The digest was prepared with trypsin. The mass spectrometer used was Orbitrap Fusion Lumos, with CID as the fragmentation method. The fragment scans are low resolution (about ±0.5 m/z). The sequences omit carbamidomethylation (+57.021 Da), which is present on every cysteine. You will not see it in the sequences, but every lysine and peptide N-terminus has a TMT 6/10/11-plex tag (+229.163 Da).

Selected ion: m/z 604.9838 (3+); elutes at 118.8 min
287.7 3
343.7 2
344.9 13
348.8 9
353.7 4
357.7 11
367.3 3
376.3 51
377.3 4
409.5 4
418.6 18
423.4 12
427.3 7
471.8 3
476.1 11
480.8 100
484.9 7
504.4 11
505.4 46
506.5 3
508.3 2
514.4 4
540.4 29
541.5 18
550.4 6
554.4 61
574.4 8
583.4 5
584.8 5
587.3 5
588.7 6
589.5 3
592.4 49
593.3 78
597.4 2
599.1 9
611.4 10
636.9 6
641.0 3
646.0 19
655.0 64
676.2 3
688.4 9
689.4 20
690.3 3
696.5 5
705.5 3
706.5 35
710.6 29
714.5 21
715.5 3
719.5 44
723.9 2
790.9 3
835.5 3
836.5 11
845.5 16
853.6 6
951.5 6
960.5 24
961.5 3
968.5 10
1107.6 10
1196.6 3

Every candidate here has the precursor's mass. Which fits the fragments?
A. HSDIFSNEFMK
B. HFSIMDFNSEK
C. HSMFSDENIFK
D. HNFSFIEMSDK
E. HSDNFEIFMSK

Answer: B

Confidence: 99%
Ions assigned:
353.7: y4++
357.7: b4++
367.3: b1
376.3: y1
377.3: y1 13C
423.4: b5++
427.3: y5++
471.8: b6-H2O++
480.8: b6++
484.9: y6++
505.4: y2
506.5: y2 13C
514.4: b2
550.4: y7++
554.4: b7++
574.4: y3-H2O
583.4: b3-H2O
592.4: y3
599.1: prec-H2O+++
611.4: b8++
646.0: b9-H2O++
655.0: b9++
688.4: y4-H2O
689.4: y4-NH3
690.3: y4-NH3 13C
696.5: b4-H2O
706.5: y4
710.6: b10-H2O++
714.5: b4
715.5: b4 13C
719.5: b10++
723.9: y10++
835.5: y5-H2O
836.5: y5-NH3
845.5: b5
853.6: y5
951.5: y6-NH3
960.5: b6
961.5: b6 13C
968.5: y6
1107.6: b7